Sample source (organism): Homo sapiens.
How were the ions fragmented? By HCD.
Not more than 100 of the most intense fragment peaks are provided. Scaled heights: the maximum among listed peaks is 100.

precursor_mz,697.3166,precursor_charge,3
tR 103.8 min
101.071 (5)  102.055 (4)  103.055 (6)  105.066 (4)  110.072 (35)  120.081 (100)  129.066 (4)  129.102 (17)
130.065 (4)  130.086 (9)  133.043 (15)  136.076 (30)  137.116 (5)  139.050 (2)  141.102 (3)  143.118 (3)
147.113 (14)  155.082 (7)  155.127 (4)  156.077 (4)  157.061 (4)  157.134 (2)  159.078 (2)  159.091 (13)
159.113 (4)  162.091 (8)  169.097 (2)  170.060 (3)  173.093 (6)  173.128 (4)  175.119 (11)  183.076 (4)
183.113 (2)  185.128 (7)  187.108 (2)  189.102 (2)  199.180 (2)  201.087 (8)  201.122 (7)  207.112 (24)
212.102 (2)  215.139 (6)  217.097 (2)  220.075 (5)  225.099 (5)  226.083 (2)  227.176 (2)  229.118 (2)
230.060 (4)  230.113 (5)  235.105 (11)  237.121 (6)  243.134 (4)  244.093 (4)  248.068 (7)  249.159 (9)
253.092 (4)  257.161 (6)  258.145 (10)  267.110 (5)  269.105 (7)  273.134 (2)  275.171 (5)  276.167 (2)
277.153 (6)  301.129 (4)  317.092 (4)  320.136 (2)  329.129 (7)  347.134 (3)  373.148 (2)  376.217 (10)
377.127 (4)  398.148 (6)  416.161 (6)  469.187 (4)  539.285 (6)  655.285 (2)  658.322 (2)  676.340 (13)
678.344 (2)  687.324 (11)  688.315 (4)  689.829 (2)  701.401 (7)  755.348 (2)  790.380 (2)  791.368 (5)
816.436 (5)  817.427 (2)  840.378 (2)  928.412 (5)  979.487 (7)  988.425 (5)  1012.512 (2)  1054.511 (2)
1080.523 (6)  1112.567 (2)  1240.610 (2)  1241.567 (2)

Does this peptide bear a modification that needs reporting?
Yes. What should be reported: carbamidomethylation on C3 and deamidation on N12.

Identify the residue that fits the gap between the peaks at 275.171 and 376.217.
The step is 101.046; threonine (T) has residue mass 101.048 and matches it.

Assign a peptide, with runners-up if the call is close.
* FSC[Carbamidomethyl]SVMHEALHN[Deamidated]HYTQK - very strong, 99%

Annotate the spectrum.
y1 at 147.113, y2 at 275.171, y3 at 376.217, y4 at 539.285, y5 at 676.340, y6 at 791.368, y7 at 928.412, y9 at 1112.567, y10 at 1241.567, y11^2 at 689.829, y12^2 at 755.348, b2 at 235.105, y1-18 at 129.102, y1-17 at 130.086, y2-18 at 257.161, y2-17 at 258.145, y5-18 at 658.322, b2-18 at 217.097, b3-18 at 377.127, b7-18^2 at 416.161, a2 at 207.112, internal AL-28 at 157.134, internal SV-28 at 159.113, internal SV-18 at 169.097, internal EA-28 at 173.093, internal EA-18 at 183.076, internal AL at 185.128, internal SV at 187.108, internal EA at 201.087, internal TQ-18 at 212.102, internal SC[Carbamidomethyl]-28 at 220.075, internal HN[Deamidated]-28 at 225.099, internal SC[Carbamidomethyl]-18 at 230.060, internal TQ at 230.113, internal SC[Carbamidomethyl] at 248.068, internal HN[Deamidated] at 253.092, internal HE at 267.110, internal MH at 269.105, internal HY-28 at 273.134, internal HY at 301.129, internal MHE at 398.148, internal MHEA at 469.187, immonium Q at 101.071, immonium E at 102.055, immonium H at 110.072, immonium F at 120.081, immonium C(cam) at 133.043, immonium Y at 136.076

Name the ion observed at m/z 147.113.
That's y1 at m/z 147.113, in other words the last residue (K), charge 1+.

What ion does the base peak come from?
Peak m/z 120.081 -> immonium F: the immonium ion of phenylalanine.

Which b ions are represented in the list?
b2.